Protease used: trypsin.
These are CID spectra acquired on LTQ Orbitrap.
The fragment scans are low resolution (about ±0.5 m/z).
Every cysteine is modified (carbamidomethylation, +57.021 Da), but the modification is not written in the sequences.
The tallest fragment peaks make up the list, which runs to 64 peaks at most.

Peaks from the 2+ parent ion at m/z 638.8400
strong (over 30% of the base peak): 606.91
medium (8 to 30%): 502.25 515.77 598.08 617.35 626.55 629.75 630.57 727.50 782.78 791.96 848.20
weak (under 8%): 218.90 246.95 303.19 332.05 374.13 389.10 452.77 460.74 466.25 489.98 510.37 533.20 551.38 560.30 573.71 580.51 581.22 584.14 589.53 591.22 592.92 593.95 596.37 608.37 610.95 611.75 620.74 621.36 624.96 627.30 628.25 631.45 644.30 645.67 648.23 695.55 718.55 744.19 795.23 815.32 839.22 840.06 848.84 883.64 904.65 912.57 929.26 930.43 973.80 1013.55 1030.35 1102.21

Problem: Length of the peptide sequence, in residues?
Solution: A total of 11 residues.

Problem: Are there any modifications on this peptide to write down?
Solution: Modified: yes (oxidation on M1).

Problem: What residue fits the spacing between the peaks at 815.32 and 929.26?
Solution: Gap of 113.94 observed, consistent with residue mass 114.04 for asparagine (N).

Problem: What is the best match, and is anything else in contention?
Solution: M(+15.99)VTNAIEKAQR
Certainty: 99%
Other contenders: none found

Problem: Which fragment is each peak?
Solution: 629.75 = prec-H2O++; 502.25 = y4; 515.77 = y9++; 1030.35 = y9; 744.19 = y6; 533.20 = b5; 815.32 = y7; 929.26 = y8; 374.13 = y3; 218.90 = a2; 246.95 = b2; 303.19 = y2; 930.43 = y8 13C